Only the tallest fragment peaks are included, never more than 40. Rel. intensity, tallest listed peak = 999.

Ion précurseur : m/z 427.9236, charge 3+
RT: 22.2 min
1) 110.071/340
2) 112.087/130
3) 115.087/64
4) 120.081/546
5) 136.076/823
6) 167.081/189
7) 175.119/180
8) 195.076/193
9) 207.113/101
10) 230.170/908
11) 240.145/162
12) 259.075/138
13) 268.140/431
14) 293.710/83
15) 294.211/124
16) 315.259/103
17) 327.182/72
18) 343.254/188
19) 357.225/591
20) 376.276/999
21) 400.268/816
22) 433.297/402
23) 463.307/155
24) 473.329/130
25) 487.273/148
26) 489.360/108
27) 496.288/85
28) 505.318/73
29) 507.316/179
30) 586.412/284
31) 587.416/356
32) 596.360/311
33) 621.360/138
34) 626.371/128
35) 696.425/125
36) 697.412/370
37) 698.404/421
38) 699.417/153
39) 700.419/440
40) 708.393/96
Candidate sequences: {"YGK[+229.1629]DNVK[+229.1629]": "25%"}
Observed mass: 1280.749 Da
Fragment annotation:
m/z 376.28: y1
m/z 136.08: imm(Y)
m/z 230.17: tag ion

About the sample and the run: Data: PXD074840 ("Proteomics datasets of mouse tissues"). Sample species: Mus musculus. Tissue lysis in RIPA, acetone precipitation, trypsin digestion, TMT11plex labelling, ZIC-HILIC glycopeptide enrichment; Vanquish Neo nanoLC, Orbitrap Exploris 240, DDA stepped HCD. Conditions of this sample: strain: C57BL/6N; sex: male and female mixed in TMT set. For digestion, trypsin was used. Recorded with HCD fragmentation (instrument: Orbitrap Exploris 240).